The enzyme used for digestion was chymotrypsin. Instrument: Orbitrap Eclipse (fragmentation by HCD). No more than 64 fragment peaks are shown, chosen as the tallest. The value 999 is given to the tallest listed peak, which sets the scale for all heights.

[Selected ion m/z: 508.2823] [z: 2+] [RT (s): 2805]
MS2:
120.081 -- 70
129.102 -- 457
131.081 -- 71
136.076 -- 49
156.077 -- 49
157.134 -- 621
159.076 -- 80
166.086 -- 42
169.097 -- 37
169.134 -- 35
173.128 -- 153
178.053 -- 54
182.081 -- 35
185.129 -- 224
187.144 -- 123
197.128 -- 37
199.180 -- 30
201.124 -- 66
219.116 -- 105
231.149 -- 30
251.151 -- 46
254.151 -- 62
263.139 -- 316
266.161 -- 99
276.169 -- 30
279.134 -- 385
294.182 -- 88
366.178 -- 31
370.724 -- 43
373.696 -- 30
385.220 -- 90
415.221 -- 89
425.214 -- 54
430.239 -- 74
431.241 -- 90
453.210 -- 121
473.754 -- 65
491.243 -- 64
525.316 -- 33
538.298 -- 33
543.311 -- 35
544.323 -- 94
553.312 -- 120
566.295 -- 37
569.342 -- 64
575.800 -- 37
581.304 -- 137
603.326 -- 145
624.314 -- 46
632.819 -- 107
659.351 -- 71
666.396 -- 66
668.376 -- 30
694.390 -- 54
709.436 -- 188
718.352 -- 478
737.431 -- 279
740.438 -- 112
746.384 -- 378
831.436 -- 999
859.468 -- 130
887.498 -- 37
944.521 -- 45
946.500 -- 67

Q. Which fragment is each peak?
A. 182.081 -> y_1 +Y | 279.134 -> y_2 +P | 603.326 -> y_5 +RPA | 718.352 -> y_6 +D | 831.436 -> y_7 +I | 944.521 -> y_8 +L | 185.129 -> b_2 +AL | 569.342 -> b_5 +IDR | 666.396 -> b_6 +P | 737.431 -> b_7 +A | 276.169 -> b_5-18^2 | 157.134 -> a_2 | 709.436 -> a_7 | 169.097 -> internal-PA | 385.220 -> internal-IDR | 136.076 -> immonium Y

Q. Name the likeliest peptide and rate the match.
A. ALIDRPAPY (99%)

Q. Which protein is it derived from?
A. Band 4.1-like protein 3 (EPB41L3, Q9Y2J2), residues 421 to 429.

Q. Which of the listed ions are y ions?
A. y1, y2, y5, y6, y7 and y8.

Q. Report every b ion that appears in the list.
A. b2, b5, b6 and b7.